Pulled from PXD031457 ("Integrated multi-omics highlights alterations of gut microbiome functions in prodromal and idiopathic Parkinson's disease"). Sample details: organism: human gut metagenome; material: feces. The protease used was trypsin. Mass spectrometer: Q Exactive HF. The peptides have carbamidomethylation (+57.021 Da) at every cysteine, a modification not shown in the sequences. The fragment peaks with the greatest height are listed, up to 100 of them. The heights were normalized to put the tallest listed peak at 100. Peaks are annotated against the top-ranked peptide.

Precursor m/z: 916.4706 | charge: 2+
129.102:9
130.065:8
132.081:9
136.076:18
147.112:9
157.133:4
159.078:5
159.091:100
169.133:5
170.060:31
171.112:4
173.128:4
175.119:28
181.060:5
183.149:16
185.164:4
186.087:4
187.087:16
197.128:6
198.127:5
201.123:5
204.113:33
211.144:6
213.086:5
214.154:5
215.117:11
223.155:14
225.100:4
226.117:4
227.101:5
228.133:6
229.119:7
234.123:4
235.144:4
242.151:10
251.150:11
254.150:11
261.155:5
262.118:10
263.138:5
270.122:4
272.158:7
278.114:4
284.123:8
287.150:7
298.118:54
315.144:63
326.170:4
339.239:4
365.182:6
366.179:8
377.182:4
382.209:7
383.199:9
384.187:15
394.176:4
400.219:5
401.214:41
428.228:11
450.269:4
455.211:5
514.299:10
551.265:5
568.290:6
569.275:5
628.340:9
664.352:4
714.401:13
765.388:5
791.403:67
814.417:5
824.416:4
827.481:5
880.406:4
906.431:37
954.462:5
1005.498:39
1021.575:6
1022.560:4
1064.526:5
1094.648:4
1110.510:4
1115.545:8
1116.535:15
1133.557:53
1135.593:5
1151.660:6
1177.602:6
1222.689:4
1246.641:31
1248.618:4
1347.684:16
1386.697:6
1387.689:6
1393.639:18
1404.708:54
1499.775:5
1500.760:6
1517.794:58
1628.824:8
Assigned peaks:
175.12,y1
401.21,y3
514.30,y4
628.34,y5
791.40,y6
906.43,y7
1005.50,y8
1133.56,y9
1246.64,y10
1347.68,y11
1404.71,y12
1517.79,y13
315.14,b2
428.23,b3
383.20,y3-18
384.19,y3-17
1115.55,y9-18
1116.54,y9-17
1386.70,y12-18
1387.69,y12-17
1499.78,y13-18
1500.76,y13-17
1628.82,y14-17
814.42,y14-18^2
298.12,b2-17
568.29,b5-18
569.28,b5-17
287.15,a2
159.08,int(GT)
171.11,int(LG)
183.15,int(LP-28)
211.14,int(LP)
214.15,int(QL-28)
227.10,int(PE)
228.13,int(QV)
242.15,int(QL)
254.15,int(LGT-18)
272.16,int(LGT)
278.11,int(YN)
400.22,int(QLGT)
136.08,Imm-Y
159.09,Imm-W
Best hit: WQLGTIQVDYNLPER
Posterior probability: 99%
Modifications: none | Formula: C83H126N22O25 | Precursor mass error: +0.1 ppm | Intensity explained: 68% | Backbone bonds with an ion: 12 of 14 | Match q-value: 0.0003
Likely co-fragmented peptide: VYNFSAGPAVLPEEVLK (2+, m/z 916.99): y1 147.11, b2 263.14, b3 377.18, y6 714.40, y7 827.48, y10 1094.65, y11 1151.66